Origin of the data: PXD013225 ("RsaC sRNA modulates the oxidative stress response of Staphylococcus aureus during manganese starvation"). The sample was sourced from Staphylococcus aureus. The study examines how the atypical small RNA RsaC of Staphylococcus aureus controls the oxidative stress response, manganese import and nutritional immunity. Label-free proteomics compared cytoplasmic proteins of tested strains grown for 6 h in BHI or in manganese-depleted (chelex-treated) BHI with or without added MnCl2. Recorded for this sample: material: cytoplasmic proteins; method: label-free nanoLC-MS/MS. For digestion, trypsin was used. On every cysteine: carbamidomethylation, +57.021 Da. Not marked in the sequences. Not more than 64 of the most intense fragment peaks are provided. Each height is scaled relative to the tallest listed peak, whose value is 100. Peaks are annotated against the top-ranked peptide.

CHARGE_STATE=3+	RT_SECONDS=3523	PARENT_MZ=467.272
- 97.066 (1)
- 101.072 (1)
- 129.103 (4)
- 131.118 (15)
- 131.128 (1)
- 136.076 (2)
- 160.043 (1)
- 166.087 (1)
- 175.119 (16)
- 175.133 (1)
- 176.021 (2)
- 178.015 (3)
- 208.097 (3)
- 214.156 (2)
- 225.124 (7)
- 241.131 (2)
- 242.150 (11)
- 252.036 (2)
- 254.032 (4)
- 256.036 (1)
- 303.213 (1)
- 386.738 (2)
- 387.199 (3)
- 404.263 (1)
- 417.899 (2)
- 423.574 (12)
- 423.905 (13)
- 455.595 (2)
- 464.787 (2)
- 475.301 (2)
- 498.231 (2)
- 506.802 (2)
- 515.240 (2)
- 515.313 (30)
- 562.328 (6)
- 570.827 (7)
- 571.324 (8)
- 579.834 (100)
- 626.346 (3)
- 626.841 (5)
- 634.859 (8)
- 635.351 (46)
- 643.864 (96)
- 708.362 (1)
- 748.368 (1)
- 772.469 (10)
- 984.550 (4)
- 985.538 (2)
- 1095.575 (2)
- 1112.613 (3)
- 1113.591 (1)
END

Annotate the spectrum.
m/z 175.119: y1 +R
m/z 303.213: y2 +K
m/z 404.263: y3 +T
m/z 475.301: y4 +A
m/z 562.328: y5 +S
m/z 772.469: y7 +PL
m/z 386.738: y7²⁺
m/z 464.787: y8²⁺ +R
m/z 515.313: y9²⁺ +T
m/z 579.834: y10²⁺ +E
m/z 643.864: y11²⁺ +Q
m/z 242.150: b2 +IQ
m/z 506.802: y9-NH3²⁺
m/z 570.827: y10-H2O²⁺
m/z 571.324: y10-NH3²⁺
m/z 634.859: y11-H2O²⁺
m/z 635.351: y11-NH3²⁺
m/z 225.124: b2-NH3
m/z 708.362: b6-NH3
m/z 214.156: a2
m/z 387.199: int ETR
m/z 101.072: immonium Q

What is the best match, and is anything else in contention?
IQETRPLSATKR
Confidence: 99%

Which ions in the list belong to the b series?
b2.